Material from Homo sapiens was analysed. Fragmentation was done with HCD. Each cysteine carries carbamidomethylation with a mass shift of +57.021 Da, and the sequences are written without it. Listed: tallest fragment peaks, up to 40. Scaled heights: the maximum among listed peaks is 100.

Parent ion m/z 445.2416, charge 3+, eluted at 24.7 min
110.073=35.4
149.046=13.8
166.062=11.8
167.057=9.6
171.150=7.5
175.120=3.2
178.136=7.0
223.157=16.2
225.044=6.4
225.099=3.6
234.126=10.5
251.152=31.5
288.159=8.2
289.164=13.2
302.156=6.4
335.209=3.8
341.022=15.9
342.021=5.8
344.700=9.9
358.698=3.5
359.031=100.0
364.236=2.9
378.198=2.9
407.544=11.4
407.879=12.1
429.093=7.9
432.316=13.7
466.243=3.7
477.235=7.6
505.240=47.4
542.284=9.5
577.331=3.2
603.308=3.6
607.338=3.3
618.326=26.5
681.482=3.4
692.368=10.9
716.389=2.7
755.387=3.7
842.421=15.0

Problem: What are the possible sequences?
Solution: LHIQSHISENR 99%

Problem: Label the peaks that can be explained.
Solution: H immonium 110.073; y1 175.120; a2 223.157; internal SH 225.099; b2 251.152; y2 289.164; b6++ 358.698; b3 364.236; y6++ 378.198; y10+++ 407.544; y10+++ 13C 407.879; internal HIQS 466.243; y4 505.240; y9++ 542.284; y5 618.326; b6 716.389; y6 755.387; y7 842.421